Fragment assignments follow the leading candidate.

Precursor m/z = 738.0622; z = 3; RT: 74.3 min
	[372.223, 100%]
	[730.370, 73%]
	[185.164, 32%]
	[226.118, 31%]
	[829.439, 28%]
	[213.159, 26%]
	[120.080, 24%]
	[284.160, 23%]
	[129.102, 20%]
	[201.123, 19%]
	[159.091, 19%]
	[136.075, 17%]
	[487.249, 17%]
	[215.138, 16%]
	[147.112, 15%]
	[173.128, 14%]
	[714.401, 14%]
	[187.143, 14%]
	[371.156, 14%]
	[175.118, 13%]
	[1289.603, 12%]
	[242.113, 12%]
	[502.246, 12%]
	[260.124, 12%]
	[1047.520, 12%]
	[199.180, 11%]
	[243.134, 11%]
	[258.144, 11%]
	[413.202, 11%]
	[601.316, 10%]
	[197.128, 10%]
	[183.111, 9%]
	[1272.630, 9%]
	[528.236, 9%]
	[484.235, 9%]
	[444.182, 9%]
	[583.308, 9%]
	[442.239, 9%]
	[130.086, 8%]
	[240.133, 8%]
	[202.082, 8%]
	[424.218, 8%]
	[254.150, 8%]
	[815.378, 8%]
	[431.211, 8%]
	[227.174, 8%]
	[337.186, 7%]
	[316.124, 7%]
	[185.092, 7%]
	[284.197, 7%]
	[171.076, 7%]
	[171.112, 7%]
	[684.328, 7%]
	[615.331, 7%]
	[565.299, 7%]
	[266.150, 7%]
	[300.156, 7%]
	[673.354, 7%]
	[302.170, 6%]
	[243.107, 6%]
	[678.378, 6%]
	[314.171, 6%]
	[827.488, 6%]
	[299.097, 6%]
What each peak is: 129.10: y1-H2O+, 130.09: y1-NH3+, 147.11: y1+, 171.11: AV internal, 173.13: a2+, 183.11: b2-H2O+, 185.16: VL-CO internal, 187.14: TL-CO internal, 197.13: TL-H2O internal, 199.18: LI-CO internal, 201.12: b2+, 202.08: SN internal, 213.16: VL internal, 215.14: TL internal, 226.12: PQ internal, 227.17: LI internal, 243.11: NQ internal, 243.13: LE internal, 258.14: y2-NH3+, 284.16: b3-H2O+, 284.20: AVL internal, 300.16: EAV internal, 302.17: b3+, 314.17: LEA internal, 316.12: SNN internal, 372.22: y3+, 431.21: STLE internal, 444.18: SNNQ internal, 487.25: y4+, 615.33: b6+, 673.35: y6+, 714.40: b7+, 730.37: y7+, 827.49: b8+, 829.44: y8+
Best candidate: ISTLEAVLISNNQVGSVDPQK (98%)
Mass error: -4.5 ppm; Cleavages seen: 11 of 20; Protein: Leucine-rich repeat-containing protein 40 (Lrrc40, Q9CRC8); Position in protein: 517-537

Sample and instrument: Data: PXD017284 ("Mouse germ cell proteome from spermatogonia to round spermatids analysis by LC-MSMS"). This sample is of Mus musculus origin. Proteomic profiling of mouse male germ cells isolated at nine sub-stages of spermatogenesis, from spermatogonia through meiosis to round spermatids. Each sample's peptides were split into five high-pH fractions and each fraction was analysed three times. Proteolytic enzyme: trypsin. Run on Q Exactive HF, fragmented with HCD.